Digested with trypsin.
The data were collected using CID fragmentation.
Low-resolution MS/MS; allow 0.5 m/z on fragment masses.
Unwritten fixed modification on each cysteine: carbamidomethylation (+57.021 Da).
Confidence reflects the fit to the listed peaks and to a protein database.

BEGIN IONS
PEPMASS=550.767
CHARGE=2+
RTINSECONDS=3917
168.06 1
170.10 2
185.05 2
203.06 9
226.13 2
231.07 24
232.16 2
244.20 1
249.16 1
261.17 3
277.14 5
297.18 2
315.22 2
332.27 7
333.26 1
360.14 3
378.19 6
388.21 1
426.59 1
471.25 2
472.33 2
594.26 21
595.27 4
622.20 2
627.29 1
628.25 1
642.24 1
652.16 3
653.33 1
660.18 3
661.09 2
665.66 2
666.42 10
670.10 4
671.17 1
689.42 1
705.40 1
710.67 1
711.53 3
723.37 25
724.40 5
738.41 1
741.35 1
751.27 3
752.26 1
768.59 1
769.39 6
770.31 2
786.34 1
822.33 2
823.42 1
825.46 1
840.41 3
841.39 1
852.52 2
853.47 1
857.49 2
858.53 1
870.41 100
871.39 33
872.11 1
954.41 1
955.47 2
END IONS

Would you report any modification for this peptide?
No reportable modification.

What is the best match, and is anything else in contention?
TEFEYVANK (99%)

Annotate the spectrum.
{"y2": 261.17, "y3": 332.27, "y5": 594.26, "y6": 723.37, "y7": 870.41, "b2": 231.07, "b3": 378.19, "b6": 769.39, "b7": 840.41, "b3-H2O": 360.14, "b5-H2O": 652.16, "b6-H2O": 751.27, "a2": 203.06, "y5 M+1": 595.27, "b5-H2O M+1": 653.33, "y6 M+1": 724.40, "b6-H2O M+1": 752.26, "b6 M+1": 770.31, "b7 M+1": 841.39, "y7 M+1": 871.39}